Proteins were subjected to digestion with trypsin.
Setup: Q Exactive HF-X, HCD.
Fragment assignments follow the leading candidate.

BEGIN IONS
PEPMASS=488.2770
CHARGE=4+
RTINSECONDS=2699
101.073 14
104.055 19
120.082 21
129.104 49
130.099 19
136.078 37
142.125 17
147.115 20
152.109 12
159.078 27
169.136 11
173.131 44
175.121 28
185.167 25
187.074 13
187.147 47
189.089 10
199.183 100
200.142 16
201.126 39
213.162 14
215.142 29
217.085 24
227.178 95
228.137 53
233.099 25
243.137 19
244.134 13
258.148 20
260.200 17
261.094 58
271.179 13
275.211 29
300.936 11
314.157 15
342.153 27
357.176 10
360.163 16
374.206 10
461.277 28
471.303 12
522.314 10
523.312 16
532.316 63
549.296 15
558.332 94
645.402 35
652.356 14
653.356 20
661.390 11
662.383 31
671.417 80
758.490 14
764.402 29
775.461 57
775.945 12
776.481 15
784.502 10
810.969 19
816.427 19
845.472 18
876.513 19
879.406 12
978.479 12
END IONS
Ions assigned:
| m/z | ion |
|---|---|
| 101.073 | imm(Q) |
| 129.104 | y1-H2O |
| 147.115 | y1 |
| 187.147 | a2 |
| 215.142 | b2 |
| 258.148 | y5-NH3++ |
| 275.211 | y2 |
| 461.277 | y4 |
| 532.316 | y5 |
| 645.402 | y6 |
| 653.356 | b13++ |
| 661.390 | y13++ |
| 758.490 | y7 |
| 810.969 | y16++ |
Proposed peptides:
1) LTDADIAHAQGVIIAADKK	0.99
Elemental formula: C85H144N24O28 | Calculated monoisotopic mass: 1949.0582 Da | Share of listed intensity explained: 23% | Bond coverage: 9 of 18 | Observed mass: 1949.079 Da
Probable co-eluting peptide: VTILDSSLK, 2+, precursor 488.30. Ions: b2 201.126, y2 260.200, y5 549.296, y6 662.383, y7 775.461, y8 876.513